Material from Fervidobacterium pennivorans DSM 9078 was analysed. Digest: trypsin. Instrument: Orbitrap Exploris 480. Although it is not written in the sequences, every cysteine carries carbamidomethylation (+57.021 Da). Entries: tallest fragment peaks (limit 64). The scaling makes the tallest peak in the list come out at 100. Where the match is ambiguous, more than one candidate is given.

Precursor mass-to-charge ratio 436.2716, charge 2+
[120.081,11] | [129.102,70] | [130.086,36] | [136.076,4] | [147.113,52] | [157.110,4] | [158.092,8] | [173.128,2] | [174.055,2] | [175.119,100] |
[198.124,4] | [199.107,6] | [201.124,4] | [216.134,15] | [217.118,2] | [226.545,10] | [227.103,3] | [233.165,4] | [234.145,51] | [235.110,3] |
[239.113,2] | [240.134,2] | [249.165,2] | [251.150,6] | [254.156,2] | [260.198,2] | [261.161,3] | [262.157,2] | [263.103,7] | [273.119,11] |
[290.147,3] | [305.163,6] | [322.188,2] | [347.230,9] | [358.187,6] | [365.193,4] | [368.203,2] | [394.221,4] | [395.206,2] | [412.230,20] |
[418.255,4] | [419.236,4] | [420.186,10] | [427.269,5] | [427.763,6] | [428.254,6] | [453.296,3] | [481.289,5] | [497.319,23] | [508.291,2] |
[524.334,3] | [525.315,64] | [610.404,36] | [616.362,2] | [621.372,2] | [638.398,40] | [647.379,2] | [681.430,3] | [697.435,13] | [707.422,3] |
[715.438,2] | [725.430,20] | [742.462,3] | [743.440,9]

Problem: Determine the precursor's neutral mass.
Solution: 870.529 Da, which is the difference m/z − 1.00728 multiplied by 2.

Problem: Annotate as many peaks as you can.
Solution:
129.102 → y(1)-18
130.086 → y(1)-17
147.113 → y(1)
173.128 → internal LS-28
199.107 → internal PT
201.124 → internal LS
216.134 → y(2)-18
217.118 → y(2)-17
234.145 → y(2)
254.156 → b(5)-18^2
347.230 → y(3)
394.221 → b(4)-18
395.206 → b(4)-17
412.230 → b(4)
427.269 → precursor-18^2
427.763 → precursor-17^2
497.319 → a(5)
508.291 → b(5)-17
525.315 → b(5)
610.404 → a(6)
621.372 → b(6)-17
638.398 → b(6)
697.435 → a(7)
707.422 → b(7)-18
715.438 → y(7)
725.430 → b(7)

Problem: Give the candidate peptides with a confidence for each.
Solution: RGPTILSK, 99%